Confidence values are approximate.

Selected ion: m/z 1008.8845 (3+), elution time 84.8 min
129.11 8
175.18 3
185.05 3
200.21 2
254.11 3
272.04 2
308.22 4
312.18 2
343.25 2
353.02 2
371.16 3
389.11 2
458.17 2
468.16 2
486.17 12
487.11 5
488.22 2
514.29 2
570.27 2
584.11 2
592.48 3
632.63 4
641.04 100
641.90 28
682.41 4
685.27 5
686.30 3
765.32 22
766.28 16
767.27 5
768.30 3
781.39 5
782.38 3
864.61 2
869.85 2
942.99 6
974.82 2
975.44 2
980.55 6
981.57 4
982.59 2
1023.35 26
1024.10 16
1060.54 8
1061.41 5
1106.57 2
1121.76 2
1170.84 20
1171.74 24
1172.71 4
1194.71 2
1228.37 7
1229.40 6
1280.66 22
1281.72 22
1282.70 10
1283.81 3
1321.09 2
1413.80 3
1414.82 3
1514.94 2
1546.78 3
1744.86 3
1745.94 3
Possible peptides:
1. AKPSSVDPVVPPIPMNDPPPGFRDILLR: 0.90
Modified residues: none; Molecular formula: C138H222N36O38S; Calculated mass: 3023.6266 Da; Precursor mass error: +1.7 ppm; Cleavages seen: 9 of 27; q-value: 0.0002; From protein: Pyruvate carboxylase (LOC108715122, A0A1L8GCZ4); Location: 520-547; Order not fixed by the main ion series: A1-K2, P3-S4, S5-V6, P8-V10, P11-D17, P19-D24
Peak labels:
- y1, 175.18
- b2, 200.21
- b7^2, 343.25
- y4, 514.29
- b6, 570.27
- y10^2, 592.48
- y11^2, 641.04
- y18^3, 682.41
- b7, 685.27
- b7 13C, 686.30
- b8-NH3, 765.32
- b10, 980.55
- b10 13C, 981.57
- y18^2, 1023.35
- b11-NH3, 1060.54
- b11-NH3 13C, 1061.41
- y21^2, 1170.84
- y22^2, 1228.37
- y11, 1280.66
- y11 13C, 1281.72
- y24^2, 1321.09
- b17, 1744.86
- b17 13C, 1745.94

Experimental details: Source organism: Xenopus laevis. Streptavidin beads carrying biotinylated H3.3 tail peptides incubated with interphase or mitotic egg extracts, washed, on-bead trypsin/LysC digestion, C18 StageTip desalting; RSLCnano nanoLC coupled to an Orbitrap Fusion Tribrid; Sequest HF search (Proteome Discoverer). Sample details: material: egg extract; extract: biotinylated H3.3 N-terminal tail peptide pull-down, streptavidin beads. Digestion was done with trypsin. Acquired with HCD fragmentation. Fragment tolerance: 0.5 m/z.